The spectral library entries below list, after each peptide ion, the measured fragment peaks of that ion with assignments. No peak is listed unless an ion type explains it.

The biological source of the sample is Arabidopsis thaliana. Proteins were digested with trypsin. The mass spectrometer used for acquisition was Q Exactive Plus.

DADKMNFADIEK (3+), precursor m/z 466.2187
102.055 (5.5) = imm E
104.053 (8.0) = imm M
120.081 (100.0) = imm F
129.102 (55.4) = y1-H2O+
130.086 (16.1) = y1-NH3+
147.113 (28.3) = y1+
159.076 (85.7) = a2+
187.071 (25.0) = b2+
201.123 (11.3) = internal DI-CO
229.118 (7.4) = internal DI
244.129 (12.5) = internal DK
258.145 (23.6) = y2-H2O+
276.155 (25.7) = y2+
300.156 (5.2) = internal ADI
334.138 (4.7) = internal FAD
375.169 (5.0) = internal DKM
389.239 (20.6) = y3+
504.267 (43.2) = y4+
543.222 (7.2) = b5-H2O+
561.230 (6.6) = b5+
575.304 (33.4) = y5+
605.793 (5.8) = y10++
675.276 (18.8) = b6+
722.372 (13.6) = y6+
822.344 (6.8) = b7+
836.414 (12.6) = y7+
967.454 (14.3) = y8+
P(correct): 0.99

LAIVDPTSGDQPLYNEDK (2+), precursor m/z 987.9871
157.133 (14.5) = a2+
185.128 (67.6) = b2+
185.165 (15.4) = internal IV-CO
213.159 (12.1) = internal IV
262.139 (9.3) = y2+
298.213 (62.1) = b3+
301.112 (9.7) = internal GDQ
328.186 (32.5) = internal IVD
399.223 (21.2) = internal AIVD
505.225 (27.3) = y4+
512.307 (9.2) = b5+
668.290 (16.5) = y5+
732.332 (23.6) = y13++
878.422 (69.1) = y7+
1178.535 (19.3) = y10+
1265.562 (17.5) = y11+
1366.604 (9.5) = y12+
1446.646 (10.2) = y13-NH3+
1463.661 (100.0) = y13+
1578.688 (35.5) = y14+
1677.780 (12.6) = y15+
P(correct): 0.99

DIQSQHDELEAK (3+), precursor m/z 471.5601
101.071 (9.2) = imm Q
102.055 (6.4) = imm E
110.071 (5.2) = imm H
129.102 (29.7) = y1-H2O+
130.086 (10.1) = y1-NH3+
147.113 (18.4) = y1+
200.139 (4.3) = y2-H2O+
201.123 (100.0) = a2+
218.150 (23.2) = y2+
229.118 (6.1) = b2+
329.181 (3.2) = a3+
421.201 (5.2) = y7++
460.280 (3.9) = y4+
528.748 (4.7) = y9++
583.773 (8.4) = y10-H2O++
584.270 (18.0) = y10-NH3++
589.315 (4.2) = y5+
704.346 (4.5) = y6+
841.408 (6.4) = y7+
P(correct): 0.99

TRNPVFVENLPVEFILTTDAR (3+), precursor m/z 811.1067
169.133 (24.9) = internal PV-CO
175.119 (18.9) = y1+
197.129 (19.2) = internal PV
200.139 (7.7) = internal NL-CO
201.123 (13.7) = internal VE-CO
228.134 (9.2) = internal NL
229.118 (9.9) = internal VE
244.093 (9.0) = internal EN
246.156 (39.7) = y2+
326.170 (24.4) = internal PVE
343.162 (8.7) = internal VEN
407.732 (8.0) = b7++
462.231 (9.7) = y4+
472.255 (9.1) = b8++
473.239 (16.0) = internal PVEF
529.273 (9.5) = b9++
563.278 (31.5) = y5+
568.317 (24.2) = b5+
585.818 (9.0) = b10++
586.322 (12.5) = internal PVEFI
631.343 (9.2) = y11++
676.362 (51.4) = y6+
715.388 (27.2) = b6+
789.449 (25.8) = y7+
814.461 (18.3) = b7+
936.514 (41.5) = y8+
943.500 (23.1) = b8+
1057.541 (58.0) = b9+
1065.560 (33.6) = y9+
1142.635 (29.0) = a10+
1164.631 (15.0) = y10+
1170.627 (48.0) = b10+
1261.680 (100.0) = y11+
P(correct): 0.99